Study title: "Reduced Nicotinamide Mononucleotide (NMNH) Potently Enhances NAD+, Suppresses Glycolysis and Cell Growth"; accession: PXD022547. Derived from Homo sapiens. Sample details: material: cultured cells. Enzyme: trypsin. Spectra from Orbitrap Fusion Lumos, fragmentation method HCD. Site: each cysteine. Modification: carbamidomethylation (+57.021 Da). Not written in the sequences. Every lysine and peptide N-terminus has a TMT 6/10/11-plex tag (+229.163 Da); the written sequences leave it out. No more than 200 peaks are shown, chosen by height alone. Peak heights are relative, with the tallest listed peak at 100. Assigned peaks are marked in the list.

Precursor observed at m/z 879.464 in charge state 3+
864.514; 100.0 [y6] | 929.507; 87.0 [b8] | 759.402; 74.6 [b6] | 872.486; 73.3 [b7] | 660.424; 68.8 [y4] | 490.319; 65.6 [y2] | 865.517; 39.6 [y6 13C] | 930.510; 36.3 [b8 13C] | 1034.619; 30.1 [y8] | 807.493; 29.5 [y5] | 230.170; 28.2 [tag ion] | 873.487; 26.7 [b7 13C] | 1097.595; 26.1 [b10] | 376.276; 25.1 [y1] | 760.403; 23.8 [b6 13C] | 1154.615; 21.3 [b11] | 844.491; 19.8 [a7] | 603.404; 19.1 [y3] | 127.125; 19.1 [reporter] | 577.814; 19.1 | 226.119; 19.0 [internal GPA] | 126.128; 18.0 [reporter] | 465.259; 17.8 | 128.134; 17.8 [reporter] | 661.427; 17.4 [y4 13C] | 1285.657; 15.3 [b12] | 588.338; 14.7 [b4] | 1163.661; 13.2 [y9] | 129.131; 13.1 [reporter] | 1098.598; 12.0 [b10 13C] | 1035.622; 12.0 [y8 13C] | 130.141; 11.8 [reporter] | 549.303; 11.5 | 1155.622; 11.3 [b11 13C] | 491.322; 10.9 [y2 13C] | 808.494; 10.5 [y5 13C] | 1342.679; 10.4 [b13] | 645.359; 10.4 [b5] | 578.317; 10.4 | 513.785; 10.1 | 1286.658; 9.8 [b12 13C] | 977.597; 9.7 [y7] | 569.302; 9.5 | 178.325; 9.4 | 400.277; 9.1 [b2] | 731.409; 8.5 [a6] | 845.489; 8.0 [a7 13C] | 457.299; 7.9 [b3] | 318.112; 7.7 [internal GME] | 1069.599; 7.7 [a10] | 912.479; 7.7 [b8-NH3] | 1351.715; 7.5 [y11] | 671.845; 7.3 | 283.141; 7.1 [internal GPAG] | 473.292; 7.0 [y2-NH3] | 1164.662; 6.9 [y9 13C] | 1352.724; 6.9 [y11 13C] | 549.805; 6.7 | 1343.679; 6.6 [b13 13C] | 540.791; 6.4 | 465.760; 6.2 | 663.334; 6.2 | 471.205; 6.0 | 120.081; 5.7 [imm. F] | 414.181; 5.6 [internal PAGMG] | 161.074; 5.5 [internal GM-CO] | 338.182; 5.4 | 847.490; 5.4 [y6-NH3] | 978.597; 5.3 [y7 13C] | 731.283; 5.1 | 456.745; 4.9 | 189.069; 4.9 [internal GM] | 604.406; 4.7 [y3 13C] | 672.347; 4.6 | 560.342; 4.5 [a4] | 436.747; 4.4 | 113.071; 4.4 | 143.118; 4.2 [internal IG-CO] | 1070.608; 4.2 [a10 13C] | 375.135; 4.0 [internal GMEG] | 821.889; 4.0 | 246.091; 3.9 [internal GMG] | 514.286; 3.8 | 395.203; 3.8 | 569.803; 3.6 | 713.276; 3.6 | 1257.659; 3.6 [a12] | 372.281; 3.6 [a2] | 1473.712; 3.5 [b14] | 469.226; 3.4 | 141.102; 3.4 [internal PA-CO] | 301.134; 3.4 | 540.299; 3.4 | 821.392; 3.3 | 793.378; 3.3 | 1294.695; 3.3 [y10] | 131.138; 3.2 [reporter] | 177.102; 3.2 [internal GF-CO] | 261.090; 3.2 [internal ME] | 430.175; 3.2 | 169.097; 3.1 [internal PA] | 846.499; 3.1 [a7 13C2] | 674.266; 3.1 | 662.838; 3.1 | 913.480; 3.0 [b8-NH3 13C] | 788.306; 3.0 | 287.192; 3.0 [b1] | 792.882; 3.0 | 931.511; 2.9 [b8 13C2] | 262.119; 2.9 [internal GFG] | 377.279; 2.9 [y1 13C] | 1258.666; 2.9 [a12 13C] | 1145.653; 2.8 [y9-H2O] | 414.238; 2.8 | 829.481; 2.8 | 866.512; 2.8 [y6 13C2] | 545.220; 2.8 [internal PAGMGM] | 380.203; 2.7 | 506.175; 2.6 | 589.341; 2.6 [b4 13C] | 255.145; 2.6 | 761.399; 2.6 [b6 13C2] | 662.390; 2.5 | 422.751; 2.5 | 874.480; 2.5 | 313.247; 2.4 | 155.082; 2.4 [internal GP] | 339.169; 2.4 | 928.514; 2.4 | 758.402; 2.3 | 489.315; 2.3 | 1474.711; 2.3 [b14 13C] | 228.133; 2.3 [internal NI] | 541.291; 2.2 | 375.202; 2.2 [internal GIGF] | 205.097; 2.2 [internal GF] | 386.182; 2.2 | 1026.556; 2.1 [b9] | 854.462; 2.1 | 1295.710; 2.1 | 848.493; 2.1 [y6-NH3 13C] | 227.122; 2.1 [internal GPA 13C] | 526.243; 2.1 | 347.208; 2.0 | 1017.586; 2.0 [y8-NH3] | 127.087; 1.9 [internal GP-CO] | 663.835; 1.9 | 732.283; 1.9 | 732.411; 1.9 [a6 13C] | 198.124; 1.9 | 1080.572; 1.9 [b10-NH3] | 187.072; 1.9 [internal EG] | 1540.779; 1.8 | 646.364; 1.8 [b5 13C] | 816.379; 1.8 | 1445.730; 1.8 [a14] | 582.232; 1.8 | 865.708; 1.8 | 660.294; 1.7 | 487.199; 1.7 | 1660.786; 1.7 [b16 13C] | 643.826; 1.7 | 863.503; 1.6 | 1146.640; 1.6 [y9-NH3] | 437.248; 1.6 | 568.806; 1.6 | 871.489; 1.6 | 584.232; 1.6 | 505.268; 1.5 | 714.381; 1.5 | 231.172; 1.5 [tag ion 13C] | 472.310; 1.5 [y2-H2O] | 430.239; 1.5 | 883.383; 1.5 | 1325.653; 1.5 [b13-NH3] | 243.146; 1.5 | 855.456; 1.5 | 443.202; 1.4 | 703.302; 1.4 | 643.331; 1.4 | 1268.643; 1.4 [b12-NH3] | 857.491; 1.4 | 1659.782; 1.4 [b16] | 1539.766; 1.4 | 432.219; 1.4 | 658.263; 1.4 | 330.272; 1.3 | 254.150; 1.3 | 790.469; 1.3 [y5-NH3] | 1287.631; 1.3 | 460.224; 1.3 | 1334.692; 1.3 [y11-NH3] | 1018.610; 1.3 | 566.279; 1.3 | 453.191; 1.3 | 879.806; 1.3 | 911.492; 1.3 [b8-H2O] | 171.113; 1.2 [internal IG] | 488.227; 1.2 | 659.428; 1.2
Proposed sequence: GIGMGNIGPAGMGMEGIGFGINK 99%
Mods: only the fixed ones
From protein: Heterogeneous nuclear ribonucleoprotein M (HNRNPM, P52272)
Location: 323-345
Species: Homo sapiens
Precursor neutral mass: 2635.370 Da